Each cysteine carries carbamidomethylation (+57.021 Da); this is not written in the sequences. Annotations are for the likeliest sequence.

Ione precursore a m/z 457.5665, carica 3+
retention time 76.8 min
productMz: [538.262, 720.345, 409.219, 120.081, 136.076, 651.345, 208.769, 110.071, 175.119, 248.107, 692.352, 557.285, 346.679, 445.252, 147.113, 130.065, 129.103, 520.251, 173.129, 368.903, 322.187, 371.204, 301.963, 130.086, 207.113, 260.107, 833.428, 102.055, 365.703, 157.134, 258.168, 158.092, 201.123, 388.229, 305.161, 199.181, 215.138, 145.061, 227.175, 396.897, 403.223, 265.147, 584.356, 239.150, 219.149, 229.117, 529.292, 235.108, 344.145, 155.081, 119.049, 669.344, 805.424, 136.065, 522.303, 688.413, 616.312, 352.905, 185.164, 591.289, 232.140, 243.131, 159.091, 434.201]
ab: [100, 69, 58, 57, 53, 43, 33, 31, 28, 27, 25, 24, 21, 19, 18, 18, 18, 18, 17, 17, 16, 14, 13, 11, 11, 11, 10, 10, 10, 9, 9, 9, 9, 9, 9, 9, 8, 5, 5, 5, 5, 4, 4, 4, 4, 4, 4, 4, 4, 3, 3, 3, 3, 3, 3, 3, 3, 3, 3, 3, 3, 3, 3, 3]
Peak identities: y_4 538.262 | b_5 720.345 | y_3 409.219 | b_2-NH3++ 120.081 | immonium Y 136.076 | y_5 651.345 | y_1 175.119 | a_5 692.352 | b_4 557.285 | y_4-H2O 520.251 | y_2 322.187 | b_3 371.204 | internal SF-CO 207.113 | b_6 833.428 | immonium E 102.055 | y_1-NH3 158.092 | y_2-NH3 305.161 | b_2-NH3 239.150 | internal SF 235.108 | immonium W 159.091
Assignment: VRDWYLESFR
Chance of being right: 99%
Precursor error: -0.2 ppm; Share of listed intensity explained: 58%; Bonds covered: 7 of 9; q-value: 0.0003; Measured neutral mass: 1369.678 Da; Order not shown by the fragments: V1-D3

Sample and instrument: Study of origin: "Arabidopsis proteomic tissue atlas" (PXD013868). Sample organism: Arabidopsis thaliana. The digesting enzyme was trypsin. Acquired on Q Exactive HF with HCD.